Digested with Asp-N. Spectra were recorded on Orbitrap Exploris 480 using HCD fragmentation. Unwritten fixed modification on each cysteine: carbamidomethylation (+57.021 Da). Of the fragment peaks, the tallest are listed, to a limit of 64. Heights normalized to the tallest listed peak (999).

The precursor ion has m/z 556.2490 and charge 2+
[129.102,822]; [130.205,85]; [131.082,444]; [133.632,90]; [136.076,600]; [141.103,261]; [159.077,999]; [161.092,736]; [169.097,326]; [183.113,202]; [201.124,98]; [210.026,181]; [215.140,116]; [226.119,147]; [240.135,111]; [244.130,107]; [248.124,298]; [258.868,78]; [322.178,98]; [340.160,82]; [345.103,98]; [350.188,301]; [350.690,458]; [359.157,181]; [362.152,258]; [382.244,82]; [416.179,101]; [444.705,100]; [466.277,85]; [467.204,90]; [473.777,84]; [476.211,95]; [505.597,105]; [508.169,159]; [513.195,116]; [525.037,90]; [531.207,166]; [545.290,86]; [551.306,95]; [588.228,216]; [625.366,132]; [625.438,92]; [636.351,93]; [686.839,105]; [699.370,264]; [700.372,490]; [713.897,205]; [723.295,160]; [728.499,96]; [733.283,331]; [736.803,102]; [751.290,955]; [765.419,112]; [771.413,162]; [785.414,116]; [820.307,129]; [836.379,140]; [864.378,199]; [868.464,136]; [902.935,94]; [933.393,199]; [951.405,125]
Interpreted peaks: 248.124 is y2; 159.077 is b2; 751.290 is b7; 864.378 is b8; 733.283 is b7-H2O; 131.082 is a2; 723.295 is a7; 836.379 is a8
Top candidate: ASNEDFSITQ
ID confidence: 90%
Calculated monoisotopic mass: 1110.4829 Da
Precursor mass error: +0.5 ppm
Explained intensity: 27%
Bond coverage: 3 of 9
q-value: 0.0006
Order not shown by the fragments: A1-S2, N3-S7, T9-Q10